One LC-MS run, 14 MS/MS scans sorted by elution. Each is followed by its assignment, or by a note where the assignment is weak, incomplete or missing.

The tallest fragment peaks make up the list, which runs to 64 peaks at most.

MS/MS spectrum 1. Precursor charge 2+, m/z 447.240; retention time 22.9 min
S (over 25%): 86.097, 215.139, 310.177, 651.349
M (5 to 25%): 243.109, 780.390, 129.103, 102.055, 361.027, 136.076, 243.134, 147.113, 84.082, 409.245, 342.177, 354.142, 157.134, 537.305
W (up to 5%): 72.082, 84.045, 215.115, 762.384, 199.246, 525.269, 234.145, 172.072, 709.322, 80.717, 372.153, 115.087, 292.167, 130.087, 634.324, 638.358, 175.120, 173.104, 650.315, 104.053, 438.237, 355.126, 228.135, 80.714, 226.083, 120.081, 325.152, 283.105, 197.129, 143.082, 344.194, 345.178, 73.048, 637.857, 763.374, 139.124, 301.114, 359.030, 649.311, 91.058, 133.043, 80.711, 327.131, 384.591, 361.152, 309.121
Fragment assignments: 147.113 y1, 310.177 y2, 409.245 y3, 537.305 y5, 651.349 y6, 780.390 y7, 243.134 b2, 129.103 y1-18, 130.087 y1-17, 292.167 y2-18, 634.324 y6-17, 762.384 y7-18, 215.139 a2, 438.237 prec-18^2+, 172.072 int. NG, 228.135 int. GAV, 243.109 int. NGA, 283.105 int. ENG-18, 301.114 int. ENG, 342.177 int. NGAV, 372.153 int. ENGA, 72.082 Imm-V, 84.045 Imm-E-18, 84.082 Imm-K-17, 86.097 Imm-L/I, 102.055 Imm-E, 136.076 Imm-Y
Peptide candidates:
- LENGAVYK	99%
Order not shown by the fragments: G4-A5

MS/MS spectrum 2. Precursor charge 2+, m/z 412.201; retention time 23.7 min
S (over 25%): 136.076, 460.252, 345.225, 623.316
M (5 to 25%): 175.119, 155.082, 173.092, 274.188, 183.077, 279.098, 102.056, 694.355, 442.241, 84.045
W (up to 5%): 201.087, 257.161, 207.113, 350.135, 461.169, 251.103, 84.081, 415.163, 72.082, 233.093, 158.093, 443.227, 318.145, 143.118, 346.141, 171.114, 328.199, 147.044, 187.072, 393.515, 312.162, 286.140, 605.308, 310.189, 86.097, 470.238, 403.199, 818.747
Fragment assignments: 175.119 y1, 274.188 y2, 345.225 y3, 460.252 y4, 623.316 y5, 312.162 y5^2+, 694.355 y6, 201.087 b2, 158.093 y1-17, 257.161 y2-17, 328.199 y3-17, 442.241 y4-18, 443.227 y4-17, 605.308 y5-18, 183.077 b2-18, 346.141 b3-18, 461.169 b4-18, 102.056 a1, 173.092 a2, 403.199 prec-18^2+, 143.118 int. AV-28, 171.114 int. AV, 187.072 int. DA, 251.103 int. YD-28, 279.098 int. YD, 286.140 int. DAV, 350.135 int. AYD, 72.082 Imm-V, 84.045 Imm-E-18, 136.076 Imm-Y
Peptide candidates:
- EAYDAVR	99%
Order not shown by the fragments: none

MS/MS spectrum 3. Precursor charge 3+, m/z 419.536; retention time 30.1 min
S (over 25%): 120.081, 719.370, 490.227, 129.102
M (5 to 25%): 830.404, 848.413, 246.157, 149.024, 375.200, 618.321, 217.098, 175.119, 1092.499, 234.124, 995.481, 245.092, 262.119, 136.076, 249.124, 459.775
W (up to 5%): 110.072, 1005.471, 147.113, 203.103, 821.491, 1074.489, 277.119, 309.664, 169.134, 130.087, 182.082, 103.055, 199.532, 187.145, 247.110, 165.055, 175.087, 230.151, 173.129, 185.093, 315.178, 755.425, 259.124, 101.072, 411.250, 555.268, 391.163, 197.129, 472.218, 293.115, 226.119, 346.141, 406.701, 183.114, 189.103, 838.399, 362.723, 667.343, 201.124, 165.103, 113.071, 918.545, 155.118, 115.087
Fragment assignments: 175.119 y1, 246.157 y2, 375.200 y3, 490.227 y4, 618.321 y5, 309.664 y5^2+, 719.370 y6, 848.413 y7, 995.481 y8, 555.268 y9^2+, 262.119 b2, 472.218 y4-18, 830.404 y7-18, 1092.499 y9-17, 245.092 b2-17, 234.124 a2, 230.151 int. TK, 249.124 int. FE-28, 277.119 int. FE, 391.163 int. NFE, 120.081 Imm-F
Peptide candidates:
- FNFETKDEAR	99%
Order not shown by the fragments: none

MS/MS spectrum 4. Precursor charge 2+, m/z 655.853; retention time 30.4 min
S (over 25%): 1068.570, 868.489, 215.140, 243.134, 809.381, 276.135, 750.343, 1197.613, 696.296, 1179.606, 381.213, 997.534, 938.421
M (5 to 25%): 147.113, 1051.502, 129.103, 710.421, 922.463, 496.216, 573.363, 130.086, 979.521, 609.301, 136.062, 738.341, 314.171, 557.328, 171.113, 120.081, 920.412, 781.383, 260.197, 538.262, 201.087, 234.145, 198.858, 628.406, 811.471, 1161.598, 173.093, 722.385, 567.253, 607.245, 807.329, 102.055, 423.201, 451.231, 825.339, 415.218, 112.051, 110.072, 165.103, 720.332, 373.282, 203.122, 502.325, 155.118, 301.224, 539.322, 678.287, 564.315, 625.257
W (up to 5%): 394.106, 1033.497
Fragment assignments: 147.113 y1, 260.197 y2, 373.282 y3, 502.325 y4, 573.363 y5, 710.421 y6, 811.471 y7, 868.489 y8, 997.534 y9, 1068.570 y10, 1197.613 y11, 243.134 b2, 314.171 b3, 738.341 b7, 809.381 b8, 938.421 b9, 1051.502 b10, 129.103 y1-18, 130.086 y1-17, 979.521 y9-18, 1179.606 y11-18, 720.332 b7-18, 920.412 b9-18, 1033.497 b10-18, 215.140 a2, 781.383 a8, 173.093 int. EA-28, 201.087 int. EA, 451.231 int. HAEL, 102.055 Imm-E, 110.072 Imm-H
Peptide candidates:
- IEAEGTHAELLK	99%
Order not shown by the fragments: none

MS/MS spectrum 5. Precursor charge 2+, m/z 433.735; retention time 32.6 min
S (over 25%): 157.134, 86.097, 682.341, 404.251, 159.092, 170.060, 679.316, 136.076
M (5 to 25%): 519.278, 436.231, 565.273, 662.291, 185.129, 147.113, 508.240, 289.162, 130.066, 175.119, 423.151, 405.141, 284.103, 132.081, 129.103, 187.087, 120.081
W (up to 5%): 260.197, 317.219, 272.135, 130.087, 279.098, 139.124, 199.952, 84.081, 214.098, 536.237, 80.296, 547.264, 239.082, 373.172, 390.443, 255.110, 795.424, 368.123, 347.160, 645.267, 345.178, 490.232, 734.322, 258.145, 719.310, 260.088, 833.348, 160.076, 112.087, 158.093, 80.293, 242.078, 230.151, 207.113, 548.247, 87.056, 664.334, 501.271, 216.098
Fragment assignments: 147.113 y1, 260.197 y2, 317.219 y3, 404.251 y4, 519.278 y5, 682.341 y6, 795.424 y7, 185.129 b2, 129.103 y1-18, 130.087 y1-17, 501.271 y5-18, 664.334 y6-18, 157.134 a2, 242.078 int. DSG-18, 258.145 int. SGI, 260.088 int. DSG, 279.098 int. YD, 373.172 int. DSGI, 423.151 int. YDSG, 84.081 Imm-K-17, 86.097 Imm-L/I, 136.076 Imm-Y
Peptide candidates:
- AIYDSGIK	99%
Order not shown by the fragments: none

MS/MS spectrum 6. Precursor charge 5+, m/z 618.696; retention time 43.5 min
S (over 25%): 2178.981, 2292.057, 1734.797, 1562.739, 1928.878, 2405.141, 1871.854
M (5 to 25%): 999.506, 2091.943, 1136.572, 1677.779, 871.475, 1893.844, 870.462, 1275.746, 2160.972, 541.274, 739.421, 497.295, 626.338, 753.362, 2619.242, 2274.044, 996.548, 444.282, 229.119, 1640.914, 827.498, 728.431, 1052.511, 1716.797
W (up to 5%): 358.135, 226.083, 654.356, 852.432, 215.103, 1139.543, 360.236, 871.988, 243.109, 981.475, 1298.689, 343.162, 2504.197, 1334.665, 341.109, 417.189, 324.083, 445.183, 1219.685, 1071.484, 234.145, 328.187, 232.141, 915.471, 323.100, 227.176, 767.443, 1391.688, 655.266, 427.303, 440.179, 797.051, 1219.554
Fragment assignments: 360.236 y3, 497.295 y4, 626.338 y5, 739.421 y6, 870.462 y7, 999.506 y8, 1136.572 y9, 1334.665 y11, 1391.688 y12, 753.362 y14^2+, 1562.739 y15, 1677.779 y16, 1734.797 y17, 1871.854 y18, 1928.878 y19, 2091.943 y20, 2178.981 y21, 2292.057 y22, 2405.141 y23, 2504.197 y24, 2619.242 y25, 229.119 b2, 343.162 b3, 1716.797 y17-18, 2160.972 y21-18, 2274.044 y22-18, 215.103 int. DV, 227.176 int. LI, 243.109 int. NQ, 328.187 int. DVL, 358.135 int. NQD, 445.183 int. SYGH
Peptide candidates:
- DINQDVLISYGHGDGGGGPTHEMLEHGKR	95%
Order not shown by the fragments: D1-I2, P19-T20, G27-R29
Further peaks fit a co-eluting peptide: ITDIHPHTIVGNLPISK, 3+, precursor 619.02. Ions: 234.145 y2, 444.282 y4, 728.431 y7, 827.498 y8, 915.471 b8, 1275.746 y12, 1298.689 b12, 1640.914 y15

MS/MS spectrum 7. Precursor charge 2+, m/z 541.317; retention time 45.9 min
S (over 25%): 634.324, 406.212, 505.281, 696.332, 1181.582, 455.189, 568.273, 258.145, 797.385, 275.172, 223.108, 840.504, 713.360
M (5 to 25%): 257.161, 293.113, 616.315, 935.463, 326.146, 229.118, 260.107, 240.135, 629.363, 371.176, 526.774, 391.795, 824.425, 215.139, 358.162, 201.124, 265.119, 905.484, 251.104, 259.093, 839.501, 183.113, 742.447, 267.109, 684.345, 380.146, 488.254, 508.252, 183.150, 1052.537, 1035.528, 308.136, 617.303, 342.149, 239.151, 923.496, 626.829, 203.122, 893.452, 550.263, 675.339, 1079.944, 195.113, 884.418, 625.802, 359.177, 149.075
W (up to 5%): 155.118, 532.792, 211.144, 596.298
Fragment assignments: 629.363 y6, 742.447 y7, 839.501 y8, 215.139 a2
Peptide candidates:
- EIPLTGNPLK	90%
Order not shown by the fragments: E1-I2, T5-K10
Further peaks fit a co-eluting peptide: TSHEIQKVEEVSYEVMQK, 4+, precursor 541.77. Ions: 275.172 y2, 326.146 b3, 406.212 y3, 455.189 b4, 505.281 y4, 568.273 b5, 634.324 y5, 696.332 b6, 797.385 y6, 824.425 b7, 884.418 y7, 923.496 b8, 1052.537 b9, 1181.582 b10

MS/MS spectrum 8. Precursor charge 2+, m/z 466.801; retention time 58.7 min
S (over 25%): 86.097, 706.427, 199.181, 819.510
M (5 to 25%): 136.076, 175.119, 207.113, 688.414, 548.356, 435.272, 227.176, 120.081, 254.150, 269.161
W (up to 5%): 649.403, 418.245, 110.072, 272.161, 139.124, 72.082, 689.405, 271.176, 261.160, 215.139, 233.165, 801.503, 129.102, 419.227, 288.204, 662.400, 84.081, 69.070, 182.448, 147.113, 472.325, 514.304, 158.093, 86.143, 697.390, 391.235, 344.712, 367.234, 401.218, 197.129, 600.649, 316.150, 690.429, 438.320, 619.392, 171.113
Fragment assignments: 175.119 y1, 288.204 y2, 435.272 y3, 548.356 y4, 649.403 y5, 706.427 y6, 819.510 y7, 227.176 b2, 158.093 y1-17, 271.176 y2-17, 418.245 y3-17, 688.414 y6-18, 689.405 y6-17, 344.712 y6-18^2+, 801.503 y7-18, 367.234 b4-18, 199.181 a2, 171.113 int. LG, 197.129 int. TI-18, 215.139 int. TI, 233.165 int. IF-28, 254.150 int. LGT-18, 261.160 int. IF, 272.161 int. LGT, 419.227 int. GTIF, 86.097 Imm-L/I, 120.081 Imm-F
Peptide candidates:
- ILGTIFLR	50%
- ILGTLFLR	50%
The I/L forms fit the peaks equally well.

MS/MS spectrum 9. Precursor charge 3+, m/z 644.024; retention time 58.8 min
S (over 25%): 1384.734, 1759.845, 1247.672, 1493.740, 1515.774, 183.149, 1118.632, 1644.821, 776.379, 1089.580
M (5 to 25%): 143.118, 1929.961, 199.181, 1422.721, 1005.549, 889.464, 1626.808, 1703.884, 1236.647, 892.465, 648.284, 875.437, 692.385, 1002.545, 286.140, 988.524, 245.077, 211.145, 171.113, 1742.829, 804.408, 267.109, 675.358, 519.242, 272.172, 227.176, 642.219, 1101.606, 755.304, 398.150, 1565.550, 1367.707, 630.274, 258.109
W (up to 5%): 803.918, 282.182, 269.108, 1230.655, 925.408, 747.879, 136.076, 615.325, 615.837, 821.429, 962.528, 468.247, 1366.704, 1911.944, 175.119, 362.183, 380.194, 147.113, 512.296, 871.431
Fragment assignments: 147.113 y1, 519.242 y4, 648.284 y5, 776.379 y6, 889.464 y7, 1002.545 y8, 1089.580 y9, 1236.647 y10, 1422.721 y12, 1493.740 y13, 803.918 y14^2+, 1703.884 y15, 227.176 b2, 630.274 y5-18, 199.181 a2, 258.109 int. AGE, 282.182 int. PIA, 468.247 int. PIAGE
Peptide candidates:
- IIPIAGEFSLIKEENEK	99%
Order not shown by the fragments: G6-E7, E14-E16
Further peaks fit a co-eluting peptide: GLDEMHEIIAEYTRPR, 3+, precursor 643.99. Ions: 171.113 b2, 175.119 y1, 272.172 y2, 286.140 b3, 692.385 y5, 821.429 y6, 892.465 y7, 925.408 b8, 1005.549 y8, 1118.632 y9, 1247.672 y10, 1384.734 y11, 1515.774 y12, 1644.821 y13, 1759.845 y14

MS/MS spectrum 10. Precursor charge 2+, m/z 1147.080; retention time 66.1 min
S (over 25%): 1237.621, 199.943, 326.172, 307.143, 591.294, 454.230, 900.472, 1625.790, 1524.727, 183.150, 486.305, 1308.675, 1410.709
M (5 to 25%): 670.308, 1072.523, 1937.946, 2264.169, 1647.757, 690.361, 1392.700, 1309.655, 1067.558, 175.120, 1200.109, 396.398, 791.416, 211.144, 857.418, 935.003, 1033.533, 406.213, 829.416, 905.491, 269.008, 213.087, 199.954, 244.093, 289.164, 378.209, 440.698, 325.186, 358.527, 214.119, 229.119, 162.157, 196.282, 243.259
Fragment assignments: 307.143 y2, 406.213 y3, 591.294 y5, 690.361 y6, 791.416 y7, 1033.533 y9, 1237.621 y11, 1308.675 y12, 1524.727 y14, 1625.790 y15, 1392.700 y13-17, 326.172 int. PLD, 454.230 int. PLDQ, 670.308 int. PLDQTD
Peptide candidates:
- LTPLDQTDTAGFELTVNAVC[+57.0215]K	99%
Order not shown by the fragments: L1-Q6, D8-T9, G11-F12, E13-L14, N17-A18, C20-K21

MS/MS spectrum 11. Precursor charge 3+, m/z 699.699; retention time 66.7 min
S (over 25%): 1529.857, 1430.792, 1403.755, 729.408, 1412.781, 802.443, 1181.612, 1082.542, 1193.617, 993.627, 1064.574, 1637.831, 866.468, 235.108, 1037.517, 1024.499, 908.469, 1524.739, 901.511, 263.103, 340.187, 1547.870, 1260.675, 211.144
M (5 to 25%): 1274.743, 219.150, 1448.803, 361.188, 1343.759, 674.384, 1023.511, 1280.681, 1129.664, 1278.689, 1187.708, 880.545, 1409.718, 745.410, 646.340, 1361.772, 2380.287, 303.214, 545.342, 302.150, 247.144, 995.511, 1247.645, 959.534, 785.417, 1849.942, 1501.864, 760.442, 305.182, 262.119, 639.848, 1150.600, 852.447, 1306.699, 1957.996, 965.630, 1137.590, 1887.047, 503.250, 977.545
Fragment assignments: 729.408 y6, 866.468 y7, 995.511 y8, 1082.542 y9, 1181.612 y10, 1280.681 y11, 1409.718 y12, 1524.739 y13, 1637.831 y14, 247.144 b2, 361.188 b3, 219.150 a2
Peptide candidates:
- VFNVLDEVVSEHPVMLNR	99%
Order not shown by the fragments: V1-F2, P13-R18
Further peaks fit a co-eluting peptide: RIPGFPIVLHGSSSVPIEYVQEIEK, 4+, precursor 699.39. Ions: 646.340 y5, 745.410 y6, 880.545 b8, 908.469 y7, 993.627 b9, 1037.517 y8, 1150.600 y9, 1187.708 b11, 1274.743 b12, 1361.772 b13, 1448.803 b14, 1547.870 b15, 1887.047 b18

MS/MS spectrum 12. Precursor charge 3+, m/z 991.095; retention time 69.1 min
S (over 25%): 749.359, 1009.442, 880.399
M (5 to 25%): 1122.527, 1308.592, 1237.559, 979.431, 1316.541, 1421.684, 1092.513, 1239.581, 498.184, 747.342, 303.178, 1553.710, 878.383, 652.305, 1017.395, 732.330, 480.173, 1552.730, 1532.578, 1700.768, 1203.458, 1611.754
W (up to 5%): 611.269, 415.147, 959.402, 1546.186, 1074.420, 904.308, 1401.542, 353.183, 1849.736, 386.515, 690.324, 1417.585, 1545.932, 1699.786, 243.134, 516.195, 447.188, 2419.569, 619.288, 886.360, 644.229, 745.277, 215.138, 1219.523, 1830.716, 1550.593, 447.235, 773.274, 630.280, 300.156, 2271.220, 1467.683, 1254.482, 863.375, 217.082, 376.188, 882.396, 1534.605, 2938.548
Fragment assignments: 303.178 y2, 652.305 y5, 749.359 y6, 880.399 y7, 1009.442 y8, 1122.527 y9, 1237.559 y10, 1308.592 y11, 1421.684 y12, 1552.730 y13, 1699.786 y14, 217.082 b2, 1550.593 b13, 1849.736 b16, 732.330 y6-17, 863.375 y7-17, 415.147 b4-18, 516.195 b5-18, 1254.482 b11-18, 1401.542 b12-18, 1532.578 b13-18, 215.138 int. TL, 243.134 int. LE, 300.156 int. LAD, 447.188 int. PGYE
Peptide candidates:
- ESDTTLEDEDHFMLADIEMPGYEQR	99%
Order not shown by the fragments: E1-S2, D3-H11, G21-E23, Q24-R25

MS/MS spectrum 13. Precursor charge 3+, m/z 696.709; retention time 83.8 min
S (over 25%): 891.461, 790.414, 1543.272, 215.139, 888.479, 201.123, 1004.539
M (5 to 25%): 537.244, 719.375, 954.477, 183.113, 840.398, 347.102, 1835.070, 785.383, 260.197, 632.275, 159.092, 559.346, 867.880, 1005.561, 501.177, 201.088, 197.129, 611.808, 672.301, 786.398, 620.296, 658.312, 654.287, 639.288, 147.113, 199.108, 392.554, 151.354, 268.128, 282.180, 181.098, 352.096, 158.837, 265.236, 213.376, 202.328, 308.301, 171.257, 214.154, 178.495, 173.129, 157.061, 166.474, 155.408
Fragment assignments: 147.113 y1, 260.197 y2, 559.346 y5, 719.375 y6, 790.414 y7, 891.461 y8, 1004.539 y9, 201.123 b2, 183.113 b2-18, 282.180 b3-18, 173.129 a2, 347.102 int. AC[+57.0215]D, 672.301 int. PTSWAE, 159.092 Imm-W
Peptide candidates:
- ISVPTSWAELLTAC[+57.0215]DALIK	90%
Order not shown by the fragments: I1-S2, V3-L10, D15-L17

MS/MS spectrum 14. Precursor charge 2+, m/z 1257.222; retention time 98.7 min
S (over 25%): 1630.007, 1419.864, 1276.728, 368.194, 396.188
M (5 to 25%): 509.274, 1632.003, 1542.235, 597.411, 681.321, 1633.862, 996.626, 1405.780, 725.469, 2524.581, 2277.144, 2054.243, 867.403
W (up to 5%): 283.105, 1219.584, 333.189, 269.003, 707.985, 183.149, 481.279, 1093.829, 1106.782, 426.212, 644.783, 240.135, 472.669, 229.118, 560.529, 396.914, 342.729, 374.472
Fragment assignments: 597.411 y5, 725.469 y6, 996.626 y9, 1419.864 y14, 1630.007 y16, 283.105 b3-17, 396.188 b4-17, 509.274 b5-17, 681.321 b7-17, 867.403 b8-17, 229.118 int. ID, 240.135 int. PAA
Peptide candidates:
- QGNIIDGWPIPAAAITAVQPLVIR	60%
- none of these	40%

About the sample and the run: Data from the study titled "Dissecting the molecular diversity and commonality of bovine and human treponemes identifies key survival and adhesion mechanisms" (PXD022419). Comparative genomics of bovine digital dermatitis treponemes, human treponemes and a bovine gastrointestinal treponeme, supported by shotgun proteomics of the sequenced strains grown in routine culture. Proteomes were used to confirm expression of genes unique to bovine strains, such as the phosphate utilisation cluster and the mannuronic acid sugar pathway. Recorded for this sample: organism: Treponema phagedenis; material: cell pellet. Enzyme used for proteolysis: trypsin. Which instrument? Q Exactive.